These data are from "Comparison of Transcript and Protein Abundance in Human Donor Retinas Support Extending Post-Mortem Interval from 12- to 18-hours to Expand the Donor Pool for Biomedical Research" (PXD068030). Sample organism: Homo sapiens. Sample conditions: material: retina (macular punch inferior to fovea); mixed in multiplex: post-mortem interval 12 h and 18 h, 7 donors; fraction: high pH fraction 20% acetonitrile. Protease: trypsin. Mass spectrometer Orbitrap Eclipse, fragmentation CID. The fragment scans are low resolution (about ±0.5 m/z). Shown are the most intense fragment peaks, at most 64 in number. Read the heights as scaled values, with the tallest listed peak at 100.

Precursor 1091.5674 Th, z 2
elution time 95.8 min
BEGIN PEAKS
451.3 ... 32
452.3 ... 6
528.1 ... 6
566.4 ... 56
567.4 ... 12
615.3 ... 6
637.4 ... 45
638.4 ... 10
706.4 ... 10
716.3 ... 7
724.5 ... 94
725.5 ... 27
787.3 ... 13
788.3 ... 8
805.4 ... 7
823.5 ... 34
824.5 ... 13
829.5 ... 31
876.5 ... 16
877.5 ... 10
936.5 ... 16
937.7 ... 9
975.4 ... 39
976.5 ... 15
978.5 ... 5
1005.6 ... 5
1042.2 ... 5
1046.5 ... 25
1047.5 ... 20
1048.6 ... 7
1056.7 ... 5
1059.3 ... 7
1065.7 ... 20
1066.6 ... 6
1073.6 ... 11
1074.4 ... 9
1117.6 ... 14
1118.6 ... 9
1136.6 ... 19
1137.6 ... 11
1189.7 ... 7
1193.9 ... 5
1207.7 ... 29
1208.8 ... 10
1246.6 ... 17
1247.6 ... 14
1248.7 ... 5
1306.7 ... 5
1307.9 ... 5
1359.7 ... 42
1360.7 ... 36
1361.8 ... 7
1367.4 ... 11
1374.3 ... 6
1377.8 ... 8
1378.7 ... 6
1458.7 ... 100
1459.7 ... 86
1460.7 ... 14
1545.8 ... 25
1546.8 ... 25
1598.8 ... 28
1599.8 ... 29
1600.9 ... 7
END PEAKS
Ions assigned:
y1 451.3
y2 566.4
y3 637.4
y4 724.5
y5 823.5
y6 936.5
y7 1065.7
y8 1136.6
y9 1207.7
y10 1306.7
y11 1377.8
b8 805.4
b9 876.5
b10 975.4
b11 1046.5
b12 1117.6
b13 1246.6
b14 1359.7
b15 1458.7
b16 1545.8
y9-H2O 1189.7
b6-H2O 615.3
b7-H2O 716.3
b8-H2O 787.3
b17-H2O 1598.8
y4-H2O or a7 706.4
y1 iso1 452.3
y2 iso1 567.4
y3 iso1 638.4
y4 iso1 725.5
y5 iso1 824.5
b9 iso1 877.5
y6 iso1 937.7
b10 iso1 976.5
b11 iso1 1047.5
y7 iso1 1066.6
b12 iso1 1118.6
y8 iso1 1137.6
y9 iso1 1208.8
b13 iso1 1247.6
y10 iso1 1307.9
b14 iso1 1360.7
y11 iso1 1378.7
b15 iso1 1459.7
b16 iso1 1546.8
b17-H2O iso1 1599.8
Leading candidate: [+42.0106]-AMESTATAAVAAELVSADK[+304.2071] (99%)
Mods: acetylation on the N-terminus and a TMTpro tag on K19
Formula: C86[13C]7H157N21[15N]2O34S
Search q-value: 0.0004
Protein: Nuclear autoantigenic sperm protein (NASP, P49321)
Protein positions: 2-20
Precursor neutral mass: 2181.120 Da
Order taken from the database: A1-A8